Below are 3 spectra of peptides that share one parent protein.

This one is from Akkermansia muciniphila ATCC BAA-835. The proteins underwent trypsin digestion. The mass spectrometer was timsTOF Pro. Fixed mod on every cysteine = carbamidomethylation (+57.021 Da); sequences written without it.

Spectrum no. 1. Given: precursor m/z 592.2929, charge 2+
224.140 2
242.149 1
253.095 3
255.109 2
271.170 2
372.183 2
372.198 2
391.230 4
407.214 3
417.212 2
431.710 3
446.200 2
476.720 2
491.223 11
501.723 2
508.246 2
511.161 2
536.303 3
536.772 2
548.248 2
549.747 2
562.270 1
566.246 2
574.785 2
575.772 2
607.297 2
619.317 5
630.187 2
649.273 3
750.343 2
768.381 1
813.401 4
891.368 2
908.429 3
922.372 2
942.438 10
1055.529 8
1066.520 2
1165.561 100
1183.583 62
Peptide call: QLEHGGQWTK (very strong)
Annotation: 1183.583 = prec, 491.223 = b4-17, 942.438 = y8, 1055.529 = y9, 619.317 = y5, 813.401 = y7, 548.248 = b5-17, 417.212 = y3-17, 508.246 = b4, 750.343 = b7, 224.140 = b2-18, 242.149 = b2

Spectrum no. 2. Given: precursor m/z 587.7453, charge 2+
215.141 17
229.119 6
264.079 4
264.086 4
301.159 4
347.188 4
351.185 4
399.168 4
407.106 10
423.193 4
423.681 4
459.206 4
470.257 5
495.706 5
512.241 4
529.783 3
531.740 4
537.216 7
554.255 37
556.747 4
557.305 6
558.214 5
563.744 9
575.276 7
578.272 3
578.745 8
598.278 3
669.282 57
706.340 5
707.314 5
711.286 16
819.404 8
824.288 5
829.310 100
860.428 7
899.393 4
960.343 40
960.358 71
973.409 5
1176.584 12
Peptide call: TLMCDYSER (very strong)
Annotation: 829.310 = y6, 960.358 = y7, 669.282 = y5, 554.255 = y4, 215.141 = b2, 407.106 = internal MCD, 578.745 = prec-18^2, 537.216 = y8^2

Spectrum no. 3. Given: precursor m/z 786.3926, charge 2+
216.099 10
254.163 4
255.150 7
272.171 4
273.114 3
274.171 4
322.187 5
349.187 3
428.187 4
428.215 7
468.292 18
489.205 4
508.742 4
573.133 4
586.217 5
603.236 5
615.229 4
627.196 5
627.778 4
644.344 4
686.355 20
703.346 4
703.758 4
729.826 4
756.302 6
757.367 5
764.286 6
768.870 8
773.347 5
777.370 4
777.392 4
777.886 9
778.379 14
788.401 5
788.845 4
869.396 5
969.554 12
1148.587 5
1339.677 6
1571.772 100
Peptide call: QSGNTDGLIW[+31.9898]PVPR (strong)
Annotation: 1571.772 = prec, 686.355 = y5, 468.292 = y4, 969.554 = y8, 216.099 = b2, 777.886 = prec-17^2, 255.150 = y2-17, 1339.677 = y12-17, 756.302 = b8-17, 586.217 = b6-17, 603.236 = b6, 869.396 = b9-17, 773.347 = b8, 777.392 = prec-18^2, 254.163 = y2-18, 272.171 = y2, 273.114 = b3

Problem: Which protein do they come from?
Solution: 5-oxopent-3-ene-1,2,5-tricarboxylate decarboxylase (Amuc_0064, B2ULC0).

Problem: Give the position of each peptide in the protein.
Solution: TLMCDYSER (160-168), QLEHGGQWTK (171-180), QSGNTDGLIWPVPR (218-231).

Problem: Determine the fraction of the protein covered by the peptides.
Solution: That is 33 of 292 residues, so 11%.